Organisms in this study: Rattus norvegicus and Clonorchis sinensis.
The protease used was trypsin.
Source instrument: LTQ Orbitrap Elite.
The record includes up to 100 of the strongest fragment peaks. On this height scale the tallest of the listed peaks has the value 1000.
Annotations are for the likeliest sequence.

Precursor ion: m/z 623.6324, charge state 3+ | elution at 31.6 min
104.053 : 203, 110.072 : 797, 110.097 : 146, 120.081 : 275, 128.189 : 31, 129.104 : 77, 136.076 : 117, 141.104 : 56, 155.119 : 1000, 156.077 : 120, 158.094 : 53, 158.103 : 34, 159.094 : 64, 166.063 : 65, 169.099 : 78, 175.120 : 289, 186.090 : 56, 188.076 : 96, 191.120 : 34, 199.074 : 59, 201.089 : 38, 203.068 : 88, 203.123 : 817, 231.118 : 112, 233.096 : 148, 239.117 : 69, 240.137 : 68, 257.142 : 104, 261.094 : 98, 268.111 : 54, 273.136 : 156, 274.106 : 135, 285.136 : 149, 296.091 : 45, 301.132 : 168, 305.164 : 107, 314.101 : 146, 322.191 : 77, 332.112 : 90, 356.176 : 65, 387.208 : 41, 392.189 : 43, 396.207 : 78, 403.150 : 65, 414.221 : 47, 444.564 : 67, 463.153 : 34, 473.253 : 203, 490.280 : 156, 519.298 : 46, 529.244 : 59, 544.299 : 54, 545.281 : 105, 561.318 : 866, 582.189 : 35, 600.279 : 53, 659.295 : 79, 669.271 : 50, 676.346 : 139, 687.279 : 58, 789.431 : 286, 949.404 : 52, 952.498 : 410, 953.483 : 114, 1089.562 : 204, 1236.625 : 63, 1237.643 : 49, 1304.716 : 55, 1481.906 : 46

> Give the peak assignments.
561.318 -> y5, 203.123 -> a2, 110.072 -> immonium H, 952.498 -> y8, 175.120 -> y1, 789.431 -> y7, 120.081 -> immonium F, 1089.562 -> y9, 104.053 -> immonium M, 473.253 -> y4-NH3, 301.132 -> HY internal, 490.280 -> y4, 273.136 -> HY-CO internal, 285.136 -> FH internal, 233.096 -> ME-CO internal, 314.101 -> ESD-H2O internal, 676.346 -> y6, 274.106 -> SDA internal, 136.076 -> immonium Y, 231.118 -> b2, 305.164 -> y2-NH3, 545.281 -> y9++, 257.142 -> FH-CO internal, 261.094 -> ME internal, 332.112 -> ESD internal, 203.068 -> SD internal, 169.099 -> AP internal, 322.191 -> y2, 240.137 -> APA internal, 356.176 -> AFH internal, 403.150 -> ESDA internal, 1236.625 -> y10, 529.244 -> HYLD internal, 141.104 -> AP-CO internal, 158.094 -> y1-NH3, 387.208 -> APAF internal, 463.153 -> MESD internal

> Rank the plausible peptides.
{"VMESDAFHYLDAPAFR": "99%"}

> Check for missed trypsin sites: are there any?
No.

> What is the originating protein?
Pyruvate dehydrogenase E1 component subunit beta (CSKR_103971, A0A8T1M837, Clonorchis sinensis), residues 310 to 325; it is shared, with other genes numbering 1.